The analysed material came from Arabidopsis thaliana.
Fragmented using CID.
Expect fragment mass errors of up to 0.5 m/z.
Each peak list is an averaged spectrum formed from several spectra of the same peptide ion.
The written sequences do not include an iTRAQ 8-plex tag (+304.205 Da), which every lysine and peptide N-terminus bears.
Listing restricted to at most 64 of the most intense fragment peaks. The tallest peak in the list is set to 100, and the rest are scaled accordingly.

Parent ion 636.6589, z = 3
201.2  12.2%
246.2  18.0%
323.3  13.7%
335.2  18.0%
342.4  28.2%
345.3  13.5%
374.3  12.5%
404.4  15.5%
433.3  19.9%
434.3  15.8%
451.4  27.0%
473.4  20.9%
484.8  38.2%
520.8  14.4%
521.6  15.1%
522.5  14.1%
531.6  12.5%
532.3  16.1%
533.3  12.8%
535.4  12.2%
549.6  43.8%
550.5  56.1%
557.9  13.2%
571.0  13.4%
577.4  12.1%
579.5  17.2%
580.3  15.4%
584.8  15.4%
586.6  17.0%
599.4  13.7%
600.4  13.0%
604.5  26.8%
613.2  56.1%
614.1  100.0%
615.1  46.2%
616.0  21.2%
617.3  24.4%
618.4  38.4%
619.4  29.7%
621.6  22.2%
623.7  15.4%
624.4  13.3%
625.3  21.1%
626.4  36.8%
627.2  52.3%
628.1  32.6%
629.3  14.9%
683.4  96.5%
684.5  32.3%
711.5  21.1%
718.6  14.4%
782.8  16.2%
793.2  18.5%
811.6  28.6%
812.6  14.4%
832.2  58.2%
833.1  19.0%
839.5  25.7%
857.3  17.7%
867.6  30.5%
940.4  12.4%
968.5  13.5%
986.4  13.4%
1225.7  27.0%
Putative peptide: QM(ox)MQEEQPLQVAR
Reliability: high
Other possibilities: QMM(ox)QEEQPLQVAR, very low
The site of the modification is ambiguous.
Modifications: oxidation on M2
Theoretical neutral mass: 1906.9548 Da
Share of listed intensity explained: 42%
Protein match: 26S proteasome regulatory subunit 7 homolog A (RPT1A, Q9SSB5)
Protein's organism: Arabidopsis thaliana
Order taken from the database: M2-M3
Ions assigned under the best match: 683.4 [y6 or a3], 832.2 [b11++], 613.2 [b7++], 549.6 [b6++], 484.8 [b5++], 867.6 [b12++], 811.6 [y7], 342.4 [y6++], 1225.7 [b7], 604.5 [b7-H2O++], 839.5 [b4], 711.5 [b3], 473.4 [y4], 433.3 [b1], 246.2 [y2], 586.6 [y5], 782.8 [b10++], 812.6 [y7 isotope], 718.6 [b9++], 599.4 [y10++], 345.3 [y3], 968.5 [b5], 940.4 [y8 or a5], 535.4 [y9++]